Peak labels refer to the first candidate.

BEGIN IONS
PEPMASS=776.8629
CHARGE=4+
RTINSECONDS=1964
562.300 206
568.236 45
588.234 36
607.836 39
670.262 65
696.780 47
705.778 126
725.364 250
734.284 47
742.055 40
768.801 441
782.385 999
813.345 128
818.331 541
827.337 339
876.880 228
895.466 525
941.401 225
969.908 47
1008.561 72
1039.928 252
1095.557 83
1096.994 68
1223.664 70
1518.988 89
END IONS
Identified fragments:
562.300  y6
725.364  y7 +Y
782.385  y8 +G
895.466  y9 +L
1008.561  y10 +L
670.262  b13++
705.778  b14++ +A
734.284  b15++ +G
827.337  b17++ +SV
876.880  b18++ +V
941.401  b19++ +E
969.908  b20++ +G
696.780  b14-H2O++
768.801  b16-H2O++
818.331  b17-H2O++
1039.928  b22-H2O++
Interpretation: DDDGH[+57.0215]GTHTSSTAAGSVVEGASLLGYASGTAR
Reliability: 0.10
Runners-up: DDDGHGTH[+57.0215]TSSTAAGSVVEGASLLGYASGTAR - 0.10; DD[+57.0215]DGHGTHTSSTAAGSVVEGASLLGYASGTAR - 0.05; DDD[+57.0215]GHGTHTSSTAAGSVVEGASLLGYASGTAR - 0.05; none of these - 0.70
Positional isomers that this scan does not fully resolve.
Measured neutral mass: 3103.422 Da

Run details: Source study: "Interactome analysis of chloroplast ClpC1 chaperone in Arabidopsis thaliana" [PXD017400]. Sample from Arabidopsis thaliana. Conditions of this sample: material: rosette leaf, StrepTactin affinity eluate. Protein digestion was performed with trypsin. Measured on Q Exactive.